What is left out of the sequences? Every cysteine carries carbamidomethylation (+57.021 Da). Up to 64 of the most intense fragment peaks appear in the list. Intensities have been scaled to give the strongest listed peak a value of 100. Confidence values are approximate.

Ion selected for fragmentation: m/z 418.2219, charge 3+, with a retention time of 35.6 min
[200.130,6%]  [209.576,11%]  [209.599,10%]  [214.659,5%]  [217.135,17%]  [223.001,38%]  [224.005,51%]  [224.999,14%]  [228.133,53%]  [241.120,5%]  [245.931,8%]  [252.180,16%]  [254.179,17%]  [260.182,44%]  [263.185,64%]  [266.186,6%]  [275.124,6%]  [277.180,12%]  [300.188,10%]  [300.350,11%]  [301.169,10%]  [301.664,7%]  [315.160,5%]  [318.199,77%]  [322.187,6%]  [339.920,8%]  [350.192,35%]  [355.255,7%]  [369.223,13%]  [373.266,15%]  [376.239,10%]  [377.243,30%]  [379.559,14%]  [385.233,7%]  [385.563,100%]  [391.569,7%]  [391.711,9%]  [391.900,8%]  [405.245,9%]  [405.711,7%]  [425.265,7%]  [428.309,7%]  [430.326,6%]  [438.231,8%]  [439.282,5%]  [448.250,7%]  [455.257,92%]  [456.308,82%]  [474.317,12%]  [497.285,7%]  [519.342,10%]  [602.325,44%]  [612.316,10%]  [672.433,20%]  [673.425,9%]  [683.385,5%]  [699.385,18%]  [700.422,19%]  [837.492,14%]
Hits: {"R[Label:13C(6)]PLT[Phospho]PFHHR[Label:13C(6)]": "firm"}
PTMs: a heavy SILAC label on R1, phosphorylation on T4 and a heavy SILAC label on R9
Molecular formula: C41[13C]12H82N19O14P
Precursor error: +0.8 ppm
Intensity explained: 57%
Bond coverage: 6 of 8
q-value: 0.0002
Neutral mass: 1251.644 Da
Peak labels: 228.133 [y_3^2+], 260.182 [b_2], 275.124 [internal HH], 277.180 [b_5-98^2+], 300.188 [y_2-18], 301.169 [y_2-17], 301.664 [y_4^2+], 318.199 [y_2], 350.192 [y_5^2+], 355.255 [b_3-18], 373.266 [b_3], 385.563 [prec-98^3+], 391.711 [y_6-98^2+], 438.231 [y_3-17], 448.250 [y_7-98^2+], 455.257 [y_3], 456.308 [b_4-98], 602.325 [y_4], 699.385 [y_5], 700.422 [b_6-98], 837.492 [b_7-98]

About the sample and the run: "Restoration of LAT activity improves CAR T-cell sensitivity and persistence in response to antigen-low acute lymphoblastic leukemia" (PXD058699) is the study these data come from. Organism of origin: Homo sapiens. Experimental condition: strain: Jurkat (CD22BBz CAR clone) co-incubated with NALM6; material: cells; time: 15 min co-incubation; extract: phosphopeptides (TiO2 and Fe-NTA enrichment); fraction: high pH fraction 11. The digesting enzyme was trypsin. Instrument and fragmentation method: Q Exactive HF-X, HCD.